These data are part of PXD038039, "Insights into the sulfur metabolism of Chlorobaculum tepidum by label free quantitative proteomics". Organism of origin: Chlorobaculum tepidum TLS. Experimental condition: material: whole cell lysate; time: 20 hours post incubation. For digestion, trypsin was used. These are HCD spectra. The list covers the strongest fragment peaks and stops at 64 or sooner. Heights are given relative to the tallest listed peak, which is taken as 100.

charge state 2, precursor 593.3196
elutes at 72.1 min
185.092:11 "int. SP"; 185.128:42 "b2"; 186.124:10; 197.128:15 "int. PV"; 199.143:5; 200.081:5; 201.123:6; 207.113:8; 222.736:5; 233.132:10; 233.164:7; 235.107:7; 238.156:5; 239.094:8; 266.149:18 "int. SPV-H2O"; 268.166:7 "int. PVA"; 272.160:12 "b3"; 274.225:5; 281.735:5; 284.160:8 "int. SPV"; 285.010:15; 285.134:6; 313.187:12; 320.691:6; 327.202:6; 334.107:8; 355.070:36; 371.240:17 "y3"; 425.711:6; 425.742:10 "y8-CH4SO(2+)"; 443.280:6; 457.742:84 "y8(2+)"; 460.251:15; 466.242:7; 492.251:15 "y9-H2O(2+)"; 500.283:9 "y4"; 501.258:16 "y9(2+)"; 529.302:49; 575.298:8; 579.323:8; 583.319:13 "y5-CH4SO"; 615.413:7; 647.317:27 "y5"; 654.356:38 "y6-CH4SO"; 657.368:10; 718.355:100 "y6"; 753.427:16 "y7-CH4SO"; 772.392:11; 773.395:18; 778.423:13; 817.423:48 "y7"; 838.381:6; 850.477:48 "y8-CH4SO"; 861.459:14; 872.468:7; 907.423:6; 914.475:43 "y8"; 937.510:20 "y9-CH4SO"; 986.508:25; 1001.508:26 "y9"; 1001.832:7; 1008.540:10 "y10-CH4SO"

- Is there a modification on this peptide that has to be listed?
  Yes, list oxidation on M7.

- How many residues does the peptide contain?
  Its length is 11 residues.

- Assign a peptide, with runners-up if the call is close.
  LASPVAM[+15.9949]EPVR
Match confidence: 0.99
Alternative assignments: none

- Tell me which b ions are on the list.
  b2 and b3.

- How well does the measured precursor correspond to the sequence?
  That is an error of +1.9 ppm, since the calculated m/z is 593.3184.

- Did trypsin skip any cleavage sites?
  None present.

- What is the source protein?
  N-acetyl-gamma-glutamyl-phosphate reductase (argC, Q8KDE3), residues 254 to 264.